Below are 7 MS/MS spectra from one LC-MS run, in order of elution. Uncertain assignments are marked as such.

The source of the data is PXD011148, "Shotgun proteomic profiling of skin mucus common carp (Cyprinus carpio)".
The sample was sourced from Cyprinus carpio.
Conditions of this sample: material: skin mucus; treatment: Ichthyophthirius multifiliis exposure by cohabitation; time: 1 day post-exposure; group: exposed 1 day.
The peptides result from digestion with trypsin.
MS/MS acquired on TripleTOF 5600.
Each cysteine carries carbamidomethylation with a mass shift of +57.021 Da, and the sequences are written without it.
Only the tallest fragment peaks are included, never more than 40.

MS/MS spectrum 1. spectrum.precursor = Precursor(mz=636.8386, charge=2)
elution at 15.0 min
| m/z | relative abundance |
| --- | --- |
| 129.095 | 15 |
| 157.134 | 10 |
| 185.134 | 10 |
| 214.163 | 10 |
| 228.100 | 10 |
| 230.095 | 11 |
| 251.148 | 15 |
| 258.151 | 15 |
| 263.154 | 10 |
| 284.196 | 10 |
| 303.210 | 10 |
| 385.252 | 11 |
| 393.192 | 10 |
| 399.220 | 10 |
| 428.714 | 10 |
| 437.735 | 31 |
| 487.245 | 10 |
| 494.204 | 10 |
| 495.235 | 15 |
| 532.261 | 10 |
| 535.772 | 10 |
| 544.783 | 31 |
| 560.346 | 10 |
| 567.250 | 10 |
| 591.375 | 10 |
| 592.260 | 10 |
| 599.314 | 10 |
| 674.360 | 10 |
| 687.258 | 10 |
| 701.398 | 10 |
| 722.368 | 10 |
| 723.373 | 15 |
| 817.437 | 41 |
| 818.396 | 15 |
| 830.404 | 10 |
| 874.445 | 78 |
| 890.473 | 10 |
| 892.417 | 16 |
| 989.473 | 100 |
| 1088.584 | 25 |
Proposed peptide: ALVDGPCTGVKR, probability 0.99
Theoretical neutral mass: 1271.6656 Da | Neutral mass: 1271.663 Da
Marked peaks: {"y(9)": 989.473, "y(8)": 874.445, "y(7)": 817.437, "y(8)(2+)": 437.735, "y(10)(2+)": 544.783, "y(9)(2+)": 495.235, "y(3)-NH3": 385.252, "a(2)": 157.134, "b(3)": 284.196, "y(2)": 303.210, "b(4)": 399.220, "y(8)-H2O(2+)": 428.714, "y(10)-H2O(2+)": 535.772, "y(5)": 560.346}

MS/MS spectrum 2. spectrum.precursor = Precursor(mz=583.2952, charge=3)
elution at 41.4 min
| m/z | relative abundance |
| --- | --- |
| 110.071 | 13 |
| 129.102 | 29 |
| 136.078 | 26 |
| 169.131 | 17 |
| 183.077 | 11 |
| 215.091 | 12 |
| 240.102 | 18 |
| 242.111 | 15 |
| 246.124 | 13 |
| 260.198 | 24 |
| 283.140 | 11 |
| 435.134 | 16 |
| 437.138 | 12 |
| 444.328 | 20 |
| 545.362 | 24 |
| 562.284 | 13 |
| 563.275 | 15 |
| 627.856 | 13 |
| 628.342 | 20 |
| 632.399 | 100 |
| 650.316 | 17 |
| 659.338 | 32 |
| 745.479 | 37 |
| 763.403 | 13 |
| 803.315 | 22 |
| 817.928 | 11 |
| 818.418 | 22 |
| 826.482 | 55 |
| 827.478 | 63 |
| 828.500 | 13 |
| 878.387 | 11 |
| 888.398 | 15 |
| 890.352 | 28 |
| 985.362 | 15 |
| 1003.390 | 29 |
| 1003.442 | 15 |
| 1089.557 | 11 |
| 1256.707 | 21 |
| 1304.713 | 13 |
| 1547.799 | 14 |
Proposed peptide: [+42.0106]-ASGGESKNDDLSTAILK, probability 0.99
Theoretical neutral mass: 1746.8636 Da | Neutral mass: 1746.864 Da
Marked peaks: {"y(6)": 632.399, "y(7)": 745.479, "b(10)": 1003.390, "y(1)-H2O": 129.102, "y(2)": 260.198, "y(5)": 545.362, "b(3)-H2O": 240.102, "y(15)": 1547.799, "y(12)": 1304.713, "y(16)(2+)": 817.928, "y(10)": 1089.557, "b(2)-H2O": 183.077}

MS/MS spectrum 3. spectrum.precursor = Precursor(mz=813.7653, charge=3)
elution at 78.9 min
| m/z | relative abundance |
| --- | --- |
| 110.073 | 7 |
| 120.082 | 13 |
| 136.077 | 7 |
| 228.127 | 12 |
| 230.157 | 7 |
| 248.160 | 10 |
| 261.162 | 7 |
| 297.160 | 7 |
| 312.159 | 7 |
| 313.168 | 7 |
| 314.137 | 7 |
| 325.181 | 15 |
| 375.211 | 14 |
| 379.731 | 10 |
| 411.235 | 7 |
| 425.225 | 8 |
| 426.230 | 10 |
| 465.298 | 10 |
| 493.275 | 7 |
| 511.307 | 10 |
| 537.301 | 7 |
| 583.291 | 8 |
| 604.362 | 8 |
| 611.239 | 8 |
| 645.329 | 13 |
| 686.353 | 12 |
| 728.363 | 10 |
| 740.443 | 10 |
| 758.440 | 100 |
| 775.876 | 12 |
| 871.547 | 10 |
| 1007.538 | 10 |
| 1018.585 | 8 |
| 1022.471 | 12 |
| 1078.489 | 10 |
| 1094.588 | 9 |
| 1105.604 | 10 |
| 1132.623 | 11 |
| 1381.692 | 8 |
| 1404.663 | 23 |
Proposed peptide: QTAVCSVHPDVLNFLPGGLSVTK, probability 0.90
Theoretical neutral mass: 2438.2628 Da | Neutral mass: 2438.274 Da
Marked peaks: {"y(8)": 758.440, "b(13)-NH3": 1404.663, "b(12)-H2O(2+)": 645.329, "F immonium": 120.082, "int. PDVLNF": 686.353, "b(14)-H2O(2+)": 775.876, "y(11)": 1132.623, "y(2)": 248.160, "y(8)(2+)": 379.731, "y(8)-H2O": 740.443, "y(21)(2+)": 1105.604, "y(10)": 1018.585, "y(6)": 604.362, "H immonium": 110.073}

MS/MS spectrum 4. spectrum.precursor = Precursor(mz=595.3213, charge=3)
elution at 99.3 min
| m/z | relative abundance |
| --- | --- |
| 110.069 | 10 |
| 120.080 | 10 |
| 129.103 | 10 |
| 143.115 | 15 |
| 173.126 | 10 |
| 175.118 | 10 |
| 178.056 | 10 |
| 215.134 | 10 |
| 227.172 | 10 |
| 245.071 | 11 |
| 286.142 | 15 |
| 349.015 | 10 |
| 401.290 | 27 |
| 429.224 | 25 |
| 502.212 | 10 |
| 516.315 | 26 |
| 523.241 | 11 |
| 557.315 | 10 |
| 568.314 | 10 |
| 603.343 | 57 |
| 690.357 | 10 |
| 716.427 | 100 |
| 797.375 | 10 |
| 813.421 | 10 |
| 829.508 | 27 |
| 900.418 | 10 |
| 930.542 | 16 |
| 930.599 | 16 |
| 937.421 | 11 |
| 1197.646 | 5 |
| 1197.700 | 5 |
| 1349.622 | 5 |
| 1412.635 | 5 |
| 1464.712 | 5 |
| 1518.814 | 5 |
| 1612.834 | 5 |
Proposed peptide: GIDEGPDGLTLISDIIR, probability 0.90
Theoretical neutral mass: 1782.9363 Da | Neutral mass: 1782.942 Da
Marked peaks: {"y(6)": 716.427, "y(5)": 603.343, "y(3)": 401.290, "y(7)": 829.508, "y(4)": 516.315, "a(2)": 143.115, "b(3)": 286.142, "b(10)-H2O": 937.421, "y(1)": 175.118, "y(11)-H2O": 1197.700}

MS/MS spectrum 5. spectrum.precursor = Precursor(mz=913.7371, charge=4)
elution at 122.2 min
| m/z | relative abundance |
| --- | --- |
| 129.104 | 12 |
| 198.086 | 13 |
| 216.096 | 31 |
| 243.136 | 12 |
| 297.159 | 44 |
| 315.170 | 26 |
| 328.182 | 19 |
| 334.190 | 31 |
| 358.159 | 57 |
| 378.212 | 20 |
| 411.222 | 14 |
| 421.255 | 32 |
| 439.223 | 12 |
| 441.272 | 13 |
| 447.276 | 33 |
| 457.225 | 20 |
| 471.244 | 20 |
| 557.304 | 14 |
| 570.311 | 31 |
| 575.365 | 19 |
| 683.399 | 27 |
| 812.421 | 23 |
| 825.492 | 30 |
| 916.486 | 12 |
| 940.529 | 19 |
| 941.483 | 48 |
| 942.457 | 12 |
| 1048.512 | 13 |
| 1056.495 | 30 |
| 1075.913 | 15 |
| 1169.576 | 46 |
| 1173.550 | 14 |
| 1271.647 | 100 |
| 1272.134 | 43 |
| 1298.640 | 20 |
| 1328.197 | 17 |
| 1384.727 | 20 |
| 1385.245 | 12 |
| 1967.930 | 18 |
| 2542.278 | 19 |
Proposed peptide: NTVLEDLVLIPVHIKPEDAEKELDELYDVFR, probability 0.90
Theoretical neutral mass: 3650.9083 Da | Neutral mass: 3650.919 Da
Marked peaks: {"y(21)(2+)": 1271.647, "int. LED": 358.159, "y(7)": 941.483, "y(9)": 1169.576, "b(3)-H2O": 297.159, "y(3)": 421.255, "b(2)": 216.096, "int. PVH": 334.190, "y(8)": 1056.495, "b(3)": 315.170, "y(6)": 812.421, "y(7)(2+)": 471.244, "y(23)(2+)": 1384.727, "y(10)": 1298.640, "int. PVHIK": 575.365, "y(21)": 2542.278, "y(16)": 1967.930, "y(22)(2+)": 1328.197, "b(4)-NH3": 411.222, "b(5)": 557.304, "y(17)(2+)": 1048.512, "b(2)-H2O": 198.086, "int. DLVL": 441.272, "int. LE": 243.136}

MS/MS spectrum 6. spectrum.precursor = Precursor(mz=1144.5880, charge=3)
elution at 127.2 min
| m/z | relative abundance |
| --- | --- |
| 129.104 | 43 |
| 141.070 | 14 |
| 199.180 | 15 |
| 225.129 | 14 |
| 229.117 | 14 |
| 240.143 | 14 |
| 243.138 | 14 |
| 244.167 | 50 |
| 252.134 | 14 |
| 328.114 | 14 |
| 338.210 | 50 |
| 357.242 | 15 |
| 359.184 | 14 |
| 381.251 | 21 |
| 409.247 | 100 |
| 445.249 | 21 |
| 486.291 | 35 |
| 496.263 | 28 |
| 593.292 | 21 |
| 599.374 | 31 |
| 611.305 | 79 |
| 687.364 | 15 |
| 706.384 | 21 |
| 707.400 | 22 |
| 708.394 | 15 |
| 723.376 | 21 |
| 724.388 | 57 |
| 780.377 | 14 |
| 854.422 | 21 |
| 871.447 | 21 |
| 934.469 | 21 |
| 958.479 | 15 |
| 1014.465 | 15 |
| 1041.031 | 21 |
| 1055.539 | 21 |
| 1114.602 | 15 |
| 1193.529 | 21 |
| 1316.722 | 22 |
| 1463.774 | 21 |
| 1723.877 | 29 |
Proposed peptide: QILASDLFSSAAFGGKDLM[+15.9949]FSDATTELIELPK, probability 0.60; alternatively anything else, probability 0.40
Neutral mass: 3430.742 Da
Marked peaks: {"b(4)-NH3": 409.247, "b(6)-NH3": 611.305, "b(7)-NH3": 724.388, "y(2)": 244.167, "b(3)-NH3": 338.210, "y(1)-H2O": 129.104, "y(4)": 486.291, "y(5)": 599.374, "y(15)": 1723.877, "y(13)-H2O(2+)": 723.376, "b(8)-NH3": 871.447, "y(19)(2+)": 1041.031, "y(13)": 1463.774, "b(9)-NH3": 958.479, "int. DL": 229.117}

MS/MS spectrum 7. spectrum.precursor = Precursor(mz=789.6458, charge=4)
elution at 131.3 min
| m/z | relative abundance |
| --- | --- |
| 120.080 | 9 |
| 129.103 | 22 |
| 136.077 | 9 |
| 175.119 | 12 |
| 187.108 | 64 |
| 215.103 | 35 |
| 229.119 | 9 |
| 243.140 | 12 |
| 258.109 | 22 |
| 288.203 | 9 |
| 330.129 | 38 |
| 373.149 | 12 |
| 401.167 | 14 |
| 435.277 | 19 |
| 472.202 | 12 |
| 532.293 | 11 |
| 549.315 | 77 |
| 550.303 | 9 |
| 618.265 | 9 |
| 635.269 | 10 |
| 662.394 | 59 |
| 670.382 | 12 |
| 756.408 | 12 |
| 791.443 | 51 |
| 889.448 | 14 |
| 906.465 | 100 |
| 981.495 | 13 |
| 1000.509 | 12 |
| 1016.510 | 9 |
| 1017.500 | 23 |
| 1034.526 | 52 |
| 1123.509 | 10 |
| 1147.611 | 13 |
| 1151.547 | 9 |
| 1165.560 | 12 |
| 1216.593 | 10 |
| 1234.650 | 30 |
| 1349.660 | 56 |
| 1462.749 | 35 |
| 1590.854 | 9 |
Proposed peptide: DVDAAYM[+15.9949]NKVELEAKLDSLQDEINFLR, probability 0.99
Theoretical neutral mass: 3154.5492 Da | Neutral mass: 3154.554 Da
Marked peaks: {"y(7)": 906.465, "y(4)": 549.315, "a(2)": 187.108, "y(5)": 662.394, "y(11)": 1349.660, "y(8)": 1034.526, "y(6)": 791.443, "b(3)": 330.129, "b(2)": 215.103, "y(12)": 1462.749, "y(10)": 1234.650, "y(8)-NH3": 1017.500, "int. DAA": 258.109, "y(3)": 435.277, "b(4)": 401.167, "y(7)-NH3": 889.448, "y(9)": 1147.611, "b(5)": 472.202, "y(1)": 175.119, "y(4)-NH3": 532.293, "b(6)": 635.269, "b(10)": 1123.509, "F immonium": 120.080, "Y immonium": 136.077, "int. VE": 229.119, "y(8)-H2O": 1016.510, "y(13)": 1590.854, "y(2)": 288.203, "b(11)-NH3(2+)": 618.265}